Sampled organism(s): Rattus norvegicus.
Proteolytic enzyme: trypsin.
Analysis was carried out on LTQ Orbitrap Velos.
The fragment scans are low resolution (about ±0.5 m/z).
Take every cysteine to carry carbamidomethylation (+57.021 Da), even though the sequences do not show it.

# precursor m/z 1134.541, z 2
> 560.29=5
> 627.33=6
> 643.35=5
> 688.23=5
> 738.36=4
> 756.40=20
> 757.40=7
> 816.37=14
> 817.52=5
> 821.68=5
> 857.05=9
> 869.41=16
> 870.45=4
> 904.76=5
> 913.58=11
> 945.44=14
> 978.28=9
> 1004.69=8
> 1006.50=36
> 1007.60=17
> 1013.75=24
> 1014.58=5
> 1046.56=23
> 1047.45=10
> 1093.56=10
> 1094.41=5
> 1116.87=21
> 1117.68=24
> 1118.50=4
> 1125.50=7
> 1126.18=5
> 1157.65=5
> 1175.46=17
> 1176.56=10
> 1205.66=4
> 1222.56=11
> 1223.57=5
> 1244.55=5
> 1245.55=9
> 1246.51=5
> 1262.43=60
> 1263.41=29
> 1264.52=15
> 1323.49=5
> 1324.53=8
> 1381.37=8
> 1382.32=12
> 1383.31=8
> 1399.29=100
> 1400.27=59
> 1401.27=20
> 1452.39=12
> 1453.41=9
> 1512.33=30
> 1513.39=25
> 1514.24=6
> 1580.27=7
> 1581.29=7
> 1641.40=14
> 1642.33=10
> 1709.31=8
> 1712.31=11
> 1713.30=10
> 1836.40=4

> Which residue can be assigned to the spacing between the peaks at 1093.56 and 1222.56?
They sit 129.00 apart, and that matches glutamate (E) (residue mass 129.04).

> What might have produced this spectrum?
1. LEAELAEIHSETEQQQQER	99%

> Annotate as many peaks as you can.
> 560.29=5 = y(4)
> 627.33=6 = b(6)
> 643.35=5 = unknown
> 688.23=5 = y(5)
> 738.36=4 = b(7)-H2O
> 756.40=20 = b(7)
> 757.40=7 = b(7) isotope
> 816.37=14 = y(6)
> 817.52=5 = y(6) isotope
> 821.68=5 = unknown
> 857.05=9 = y(14) 2+
> 869.41=16 = b(8)
> 870.45=4 = b(8) isotope
> 904.76=5 = unknown
> 913.58=11 = y(15) 2+
> 945.44=14 = y(7)
> 978.28=9 = unknown
> 1004.69=8 = unknown
> 1006.50=36 = b(9)
> 1007.60=17 = b(9) isotope
> 1013.75=24 = y(17) 2+
> 1014.58=5 = unknown
> 1046.56=23 = y(8)
> 1047.45=10 = y(8) isotope
> 1093.56=10 = b(10)
> 1094.41=5 = b(10) isotope
> 1116.87=21 = unknown
> 1117.68=24 = unknown
> 1118.50=4 = unknown
> 1125.50=7 = p-H2O 2+
> 1126.18=5 = unknown
> 1157.65=5 = y(9)-H2O
> 1175.46=17 = y(9)
> 1176.56=10 = y(9) isotope
> 1205.66=4 = unknown
> 1222.56=11 = b(11)
> 1223.57=5 = b(11) isotope
> 1244.55=5 = y(10)-H2O
> 1245.55=9 = y(10)-NH3
> 1246.51=5 = y(10)-NH3 isotope
> 1262.43=60 = y(10)
> 1263.41=29 = y(10) isotope
> 1264.52=15 = unknown
> 1323.49=5 = b(12)
> 1324.53=8 = unknown
> 1381.37=8 = unknown
> 1382.32=12 = unknown
> 1383.31=8 = unknown
> 1399.29=100 = y(11)
> 1400.27=59 = y(11) isotope
> 1401.27=20 = unknown
> 1452.39=12 = b(13)
> 1453.41=9 = b(13) isotope
> 1512.33=30 = unknown
> 1513.39=25 = unknown
> 1514.24=6 = unknown
> 1580.27=7 = unknown
> 1581.29=7 = unknown
> 1641.40=14 = unknown
> 1642.33=10 = unknown
> 1709.31=8 = unknown
> 1712.31=11 = unknown
> 1713.30=10 = unknown
> 1836.40=4 = unknown

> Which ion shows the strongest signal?
The ion at m/z 1399.29 is y(11), corresponding to the last 11 residues (HSETEQQQQER), charge 1+.

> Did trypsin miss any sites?
None present.